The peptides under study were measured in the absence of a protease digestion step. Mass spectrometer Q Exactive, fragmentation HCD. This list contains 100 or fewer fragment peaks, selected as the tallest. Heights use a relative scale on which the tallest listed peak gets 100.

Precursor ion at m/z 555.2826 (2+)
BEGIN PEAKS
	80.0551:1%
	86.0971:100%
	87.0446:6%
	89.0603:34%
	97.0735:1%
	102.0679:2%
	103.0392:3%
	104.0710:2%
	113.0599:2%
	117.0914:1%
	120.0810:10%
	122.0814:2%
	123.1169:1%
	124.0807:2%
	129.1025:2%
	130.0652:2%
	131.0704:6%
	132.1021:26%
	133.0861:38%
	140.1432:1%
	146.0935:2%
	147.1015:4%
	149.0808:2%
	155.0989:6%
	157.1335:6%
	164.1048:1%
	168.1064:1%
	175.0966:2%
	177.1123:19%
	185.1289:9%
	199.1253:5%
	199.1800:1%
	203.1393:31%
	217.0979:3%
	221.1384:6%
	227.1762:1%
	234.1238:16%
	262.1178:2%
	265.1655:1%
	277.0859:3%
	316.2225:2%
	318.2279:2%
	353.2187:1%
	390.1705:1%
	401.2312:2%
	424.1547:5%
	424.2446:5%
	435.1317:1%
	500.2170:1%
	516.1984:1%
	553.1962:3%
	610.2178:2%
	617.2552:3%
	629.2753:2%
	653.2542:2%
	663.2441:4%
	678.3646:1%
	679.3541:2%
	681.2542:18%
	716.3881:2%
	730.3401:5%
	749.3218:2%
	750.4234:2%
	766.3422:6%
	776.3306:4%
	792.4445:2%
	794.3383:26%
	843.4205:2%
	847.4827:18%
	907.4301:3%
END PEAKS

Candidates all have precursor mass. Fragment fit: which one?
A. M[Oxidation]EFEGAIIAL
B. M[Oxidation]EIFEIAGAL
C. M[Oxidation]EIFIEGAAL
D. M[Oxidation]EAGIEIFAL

M[Oxidation]EFEGAIIAL, listed as A.

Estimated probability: 99%
Fragment matches:
L/I immonium 86.0971
F immonium 120.0810
y1 132.1021
y2-H2O 185.1289
internal-II-CO 199.1800
y2 203.1393
internal-II 227.1762
b2 277.0859
y3 316.2225
b3 424.1547
b4 553.1962
b5 610.2178
b6-CH4SO 617.2552
b6-H2O 663.2441
b6 681.2542
b7-CH4SO 730.3401
a7 766.3422
b7-H2O 776.3306
b7 794.3383
b8-CH4SO 843.4205
b8 907.4301